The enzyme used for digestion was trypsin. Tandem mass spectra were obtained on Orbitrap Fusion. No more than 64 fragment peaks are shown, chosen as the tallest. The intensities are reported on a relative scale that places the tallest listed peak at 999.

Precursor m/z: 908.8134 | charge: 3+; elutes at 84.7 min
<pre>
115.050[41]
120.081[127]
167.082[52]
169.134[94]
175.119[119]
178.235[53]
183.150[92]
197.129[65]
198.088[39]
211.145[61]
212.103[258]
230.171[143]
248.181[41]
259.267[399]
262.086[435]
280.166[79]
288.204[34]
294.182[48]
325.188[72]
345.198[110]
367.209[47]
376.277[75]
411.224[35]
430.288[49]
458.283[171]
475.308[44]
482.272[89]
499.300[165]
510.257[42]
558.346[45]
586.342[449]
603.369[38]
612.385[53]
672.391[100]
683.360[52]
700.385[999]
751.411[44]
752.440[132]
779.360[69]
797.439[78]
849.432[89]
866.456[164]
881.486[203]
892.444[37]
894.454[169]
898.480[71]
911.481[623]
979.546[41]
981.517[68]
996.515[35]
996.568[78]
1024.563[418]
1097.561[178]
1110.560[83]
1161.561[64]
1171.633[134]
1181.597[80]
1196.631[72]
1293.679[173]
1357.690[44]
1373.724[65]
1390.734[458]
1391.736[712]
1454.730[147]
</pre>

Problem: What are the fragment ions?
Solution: y1 at 175.12 | y2 at 288.20 | y4 at 499.30 | y5 at 612.39 | y10 at 1161.56 | y12 at 1357.69 | y13 at 1454.73 | b1 at 345.20 | b2 at 458.28 | b3 at 586.34 | b4 at 700.39 | b5 at 797.44 | b6 at 911.48 | b7 at 1024.56 | b8 at 1171.63 | y4-NH3 at 482.27 | y7-CH4SO at 752.44 | y8-CH4SO at 881.49 | y9-CH4SO at 996.52 | y10-CH4SO at 1097.56 | y11-CH4SO at 1196.63 | y12-CH4SO at 1293.68 | y13-CH4SO at 1390.73 | y16-H2O²⁺ at 898.48 | b4-NH3 at 683.36 | b6-NH3 at 894.45 | a2 at 430.29 | a3 at 558.35 | a4 at 672.39 | a7 at 996.57 | internal VP-CO at 169.13 | internal IP-CO at 183.15 | internal VP at 197.13 | internal IP at 211.15 | internal NP at 212.10 | internal VPP at 294.18 | internal PNI at 325.19 | internal PPVTD at 510.26 | imm F at 120.08 | intact tag at 230.17 | y13-CH4SO 13C at 1391.74

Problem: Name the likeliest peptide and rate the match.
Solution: [TMT6plex]-DIQNPNIFVPPVTDEGM[Oxidation]IPNLR, near certain

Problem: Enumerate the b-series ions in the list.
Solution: b1, b2, b3, b4, b5, b6, b7 and b8.

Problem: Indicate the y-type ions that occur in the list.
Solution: y1, y2, y4, y5, y10, y12 and y13.

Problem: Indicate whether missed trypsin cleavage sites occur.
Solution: Count: 0.

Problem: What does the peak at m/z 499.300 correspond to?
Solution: m/z 499.300 is assigned as y4, that is, the last 4 residues (PNLR), charge 1+.